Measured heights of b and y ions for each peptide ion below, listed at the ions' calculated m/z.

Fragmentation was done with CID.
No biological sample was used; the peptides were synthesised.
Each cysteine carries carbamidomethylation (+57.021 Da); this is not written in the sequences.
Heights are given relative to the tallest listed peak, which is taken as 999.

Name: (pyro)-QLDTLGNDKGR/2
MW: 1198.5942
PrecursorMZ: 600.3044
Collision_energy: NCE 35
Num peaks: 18
225.123 50 b2
232.140 60 y2
323.667 60 y6(2+)
340.150 40 b3
360.235 350 y3
380.209 90 y7(2+)
430.733 549 y8(2+)
441.198 400 b4
475.262 100 y4
488.246 80 y9(2+)
554.282 50 b5
589.305 90 y5
611.304 40 b6
646.327 999 y6
759.411 210 y7
840.373 40 b8
860.458 20 y8
1025.490 10 b10

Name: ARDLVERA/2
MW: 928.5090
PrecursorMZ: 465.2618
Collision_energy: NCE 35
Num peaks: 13
228.146 40 b2
228.632 50 b4(2+)
246.156 120 y2
343.172 80 b3
375.199 40 y3
420.738 160 b7(2+)
429.743 999 y7(2+)
456.257 90 b4
474.267 40 y4
555.325 90 b5
587.351 120 y5
684.367 170 b6
702.378 140 y6

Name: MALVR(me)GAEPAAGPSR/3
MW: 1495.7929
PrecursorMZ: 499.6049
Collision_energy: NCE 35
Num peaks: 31
175.119 40 y1
203.085 30 b2
244.135 10 y5(2+)
262.151 10 y2
316.169 20 b3
328.180 609 y7(2+)
357.210 120 b7(2+)
359.204 50 y3
392.701 30 y8(2+)
415.237 20 b4
416.225 200 y4
421.731 360 b8(2+)
428.220 20 y9(2+)
456.730 150 y10(2+)
470.258 80 b9(2+)
487.262 999 y5
505.776 20 b10(2+)
541.295 170 b11(2+)
541.789 110 y11(2+)
558.299 60 y6
569.805 70 b12(2+)
585.354 20 b5
591.323 70 y12(2+)
618.332 60 b13(2+)
647.865 180 y13(2+)
655.352 230 y7
661.848 10 b14(2+)
683.383 190 y14(2+)
713.413 30 b7
784.395 30 y8
842.455 290 b8

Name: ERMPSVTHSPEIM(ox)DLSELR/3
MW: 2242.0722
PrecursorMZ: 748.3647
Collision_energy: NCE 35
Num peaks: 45
252.642 13 y4(2+)
257.626 26 b4(2+)
286.151 64 b2
288.203 320 y2
301.142 26 b5(2+)
366.698 26 y6(2+)
401.200 13 b7(2+)
417.191 77 b3
440.216 38 y7(2+)
469.729 243 b8(2+)
504.278 384 y4
513.245 999 b9(2+)
514.244 192 b4
561.279 38 y9(2+)
561.772 51 b10(2+)
601.276 64 b5
609.805 640 y10(2+)
617.362 512 y5
626.293 269 b11(2+)
653.321 320 y11(2+)
682.835 141 b12(2+)
700.345 807 b6
721.851 730 y12(2+)
732.389 359 y6
756.353 26 b13(2+)
772.375 128 y13(2+)
801.392 243 b7
813.866 333 b14(2+)
821.909 38 y14(2+)
865.425 64 y15(2+)
870.408 102 b15(2+)
879.424 141 y7
913.924 90 b16(2+)
938.451 295 b8
978.445 256 b17(2+)
979.471 359 y17(2+)
992.508 154 y8
1025.483 333 b9
1034.988 90 b18(2+)
1057.522 51 y18(2+)
1121.551 51 y9
1122.536 51 b10
1218.604 525 y10
1251.579 38 b11
1305.635 179 y11